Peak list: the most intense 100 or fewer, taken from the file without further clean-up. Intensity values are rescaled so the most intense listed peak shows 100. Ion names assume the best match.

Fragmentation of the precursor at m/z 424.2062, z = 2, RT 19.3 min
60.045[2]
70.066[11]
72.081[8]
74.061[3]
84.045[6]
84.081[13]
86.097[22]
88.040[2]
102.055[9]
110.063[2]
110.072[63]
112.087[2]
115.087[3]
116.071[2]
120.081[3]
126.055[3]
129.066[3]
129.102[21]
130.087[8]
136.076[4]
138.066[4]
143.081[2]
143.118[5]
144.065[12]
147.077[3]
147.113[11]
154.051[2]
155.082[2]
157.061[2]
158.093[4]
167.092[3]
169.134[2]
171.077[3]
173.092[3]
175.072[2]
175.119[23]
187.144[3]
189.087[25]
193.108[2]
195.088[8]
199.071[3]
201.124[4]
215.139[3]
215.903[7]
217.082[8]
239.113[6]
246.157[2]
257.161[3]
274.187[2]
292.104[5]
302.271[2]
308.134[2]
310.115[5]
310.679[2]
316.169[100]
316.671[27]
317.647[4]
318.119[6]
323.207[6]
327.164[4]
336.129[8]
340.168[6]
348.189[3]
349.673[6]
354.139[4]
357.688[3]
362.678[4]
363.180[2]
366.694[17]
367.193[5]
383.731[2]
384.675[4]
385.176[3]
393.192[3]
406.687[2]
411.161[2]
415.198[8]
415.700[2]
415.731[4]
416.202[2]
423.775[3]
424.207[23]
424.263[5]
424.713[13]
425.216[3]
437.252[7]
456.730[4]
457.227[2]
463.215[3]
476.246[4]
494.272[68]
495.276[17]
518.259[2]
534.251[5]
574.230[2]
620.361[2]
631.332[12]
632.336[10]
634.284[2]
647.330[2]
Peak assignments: 175.119: y1 | 274.187: y2 | 437.252: y3 | 494.272: y4 | 631.332: y5 | 316.169: y5(2+) | 366.694: y6(2+) | 217.082: b2 | 354.139: b3 | 411.161: b4 | 574.230: b5 | 158.093: y1-NH3 | 257.161: y2-NH3 | 357.688: y6-H2O(2+) | 199.071: b2-H2O | 336.129: b3-H2O | 88.040: a1 | 189.087: a2 | 415.198: p-H2O(2+) | 424.207: p(2+) | 167.092: int(HG-CO) | 195.088: int(HG) | 239.113: int(TH) | 72.081: Imm-V | 74.061: Imm-T | 110.072: Imm-H | 112.087: Imm-R-NH3 | 136.076: Imm-Y | 316.671: y5(2+) 13C | 367.193: y6(2+) 13C | 415.700: p-H2O(2+) 13C | 416.202: p-H2O(2+) 13C2 | 424.713: p(2+) 13C | 425.216: p(2+) 13C2 | 495.276: y4 13C | 632.336: y5 13C
Top hit: DTHGYVR
Match confidence: very high, 99%
Mods: none
Explained intensity: 63%
Backbone bonds with an ion: 6 of 6
Order not shown by the fragments: none

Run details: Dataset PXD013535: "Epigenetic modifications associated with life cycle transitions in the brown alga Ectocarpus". This one is from Ectocarpus siliculosus. Recorded for this sample: strain: Ec32; material: histones from isolated nuclei; extract: acid-extracted histones, SDS-PAGE gel band, protease digest. Proteolytic enzyme: trypsin. Spectra from Q Exactive HF-X, fragmentation method HCD.